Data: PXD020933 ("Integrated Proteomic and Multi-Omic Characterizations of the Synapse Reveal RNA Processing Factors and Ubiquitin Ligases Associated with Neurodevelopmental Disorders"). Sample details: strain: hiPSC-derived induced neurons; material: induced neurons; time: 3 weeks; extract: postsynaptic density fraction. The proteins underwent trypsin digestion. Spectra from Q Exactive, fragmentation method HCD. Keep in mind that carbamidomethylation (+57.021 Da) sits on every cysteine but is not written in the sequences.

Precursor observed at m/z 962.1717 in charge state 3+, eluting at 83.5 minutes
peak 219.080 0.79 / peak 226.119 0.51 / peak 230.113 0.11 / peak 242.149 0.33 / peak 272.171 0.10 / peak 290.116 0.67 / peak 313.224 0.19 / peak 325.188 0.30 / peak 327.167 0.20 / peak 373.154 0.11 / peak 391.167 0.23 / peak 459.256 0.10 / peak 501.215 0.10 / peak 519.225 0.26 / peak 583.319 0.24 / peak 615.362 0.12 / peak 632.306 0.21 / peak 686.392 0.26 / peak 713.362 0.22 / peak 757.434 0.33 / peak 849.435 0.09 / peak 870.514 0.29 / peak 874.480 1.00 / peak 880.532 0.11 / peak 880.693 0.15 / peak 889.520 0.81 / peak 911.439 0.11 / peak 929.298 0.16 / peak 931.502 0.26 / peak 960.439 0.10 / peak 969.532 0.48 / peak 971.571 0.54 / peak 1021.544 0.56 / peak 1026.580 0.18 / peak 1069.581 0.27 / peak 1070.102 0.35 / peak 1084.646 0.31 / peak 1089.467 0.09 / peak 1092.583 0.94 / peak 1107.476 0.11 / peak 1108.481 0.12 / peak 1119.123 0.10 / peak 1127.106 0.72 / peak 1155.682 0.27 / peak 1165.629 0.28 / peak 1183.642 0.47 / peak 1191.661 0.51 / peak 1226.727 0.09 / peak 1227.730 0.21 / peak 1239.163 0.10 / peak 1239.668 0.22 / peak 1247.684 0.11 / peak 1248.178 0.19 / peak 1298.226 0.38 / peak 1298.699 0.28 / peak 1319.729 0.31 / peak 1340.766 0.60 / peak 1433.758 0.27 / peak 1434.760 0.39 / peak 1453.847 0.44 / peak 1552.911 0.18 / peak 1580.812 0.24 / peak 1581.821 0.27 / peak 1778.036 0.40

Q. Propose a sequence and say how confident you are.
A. M[+15.9949]AATQIDSLCPQVINAALTLAARPQSK [secure, 99%]

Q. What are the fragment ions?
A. y4 = 459.256, y5 = 615.362, y6 = 686.392, y7 = 757.434, y8 = 870.514, y9 = 971.571, y10 = 1084.646, y11 = 1155.682, y12 = 1226.727, y13 = 1340.766, y14 = 1453.847, y15 = 1552.911, y17 = 1778.036, y17²⁺ = 889.520, y18²⁺ = 969.532, y20²⁺ = 1069.581, y21²⁺ = 1127.106, y22²⁺ = 1183.642, y23²⁺ = 1247.684, b2 = 219.080, b3 = 290.116, b4 = 391.167, b5 = 519.225, b6 = 632.306, b10 = 1107.476, y23-NH3²⁺ = 1239.163, b3-CH4SO = 226.119, b4-CH4SO = 327.167, b4-H2O = 373.154, b5-H2O = 501.215, b10-H2O = 1089.467, internal TQ = 230.113, internal PQV = 325.188, b10 isotope = 1108.481, y23-NH3²⁺ isotope = 1239.668, y23²⁺ isotope = 1248.178
Apparently also in the isolation window: LGAVFNQVAFPLQYTPR, charge 2, m/z 961.02; its peaks: b3 = 242.149, y2 = 272.171, y7 = 874.480, y8 = 1021.544, y9 = 1092.583, y12 = 1433.758